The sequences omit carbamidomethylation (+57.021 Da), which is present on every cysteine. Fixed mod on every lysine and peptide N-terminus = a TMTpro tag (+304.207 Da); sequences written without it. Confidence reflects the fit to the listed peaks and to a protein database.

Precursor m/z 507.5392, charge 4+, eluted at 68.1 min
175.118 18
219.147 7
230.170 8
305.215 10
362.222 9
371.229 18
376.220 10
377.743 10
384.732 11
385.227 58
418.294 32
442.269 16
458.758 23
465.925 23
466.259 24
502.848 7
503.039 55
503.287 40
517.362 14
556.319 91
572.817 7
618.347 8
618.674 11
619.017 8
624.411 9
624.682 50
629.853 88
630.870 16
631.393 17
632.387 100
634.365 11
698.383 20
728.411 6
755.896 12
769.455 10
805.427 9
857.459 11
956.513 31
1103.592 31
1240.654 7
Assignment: LVN[+0.9840]HFVEEFKR
Certainty: 99%
Modifications: deamidation on N3; Molecular formula: C82[13C]14H149N19[15N]4O24; Calculated mass: 2026.1497 Da; Precursor error: -10.8 ppm; Matched intensity: 71%; Bonds covered: 8 of 10; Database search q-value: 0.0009; Neutral mass: 2026.128 Da
Peak annotations: 175.118: y_1; 376.220: b_4-H2O 2+; 377.743: y_3 2+; 385.227: b_4 2+; 418.294: b_1; 442.269: y_4 2+; 458.758: b_5 2+; 465.925: y_8 3+; 466.259: y_8 3+ M+1; 503.039: parent-H2O 4+; 503.287: parent-NH3 4+; 517.362: b_2; 556.319: y_6 2+; 572.817: b_7 2+; 618.347: b_10 3+; 629.853: y_7 2+; 632.387: b_3; 698.383: y_8 2+; 755.896: y_9 2+; 769.455: b_4; 805.427: y_10 2+

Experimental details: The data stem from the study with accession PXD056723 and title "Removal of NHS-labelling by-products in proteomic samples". Organisms in this study: Homo sapiens and Bos taurus. For digestion, trypsin was used. The fragmentation method was HCD, and the measurements were made on Orbitrap Ascend.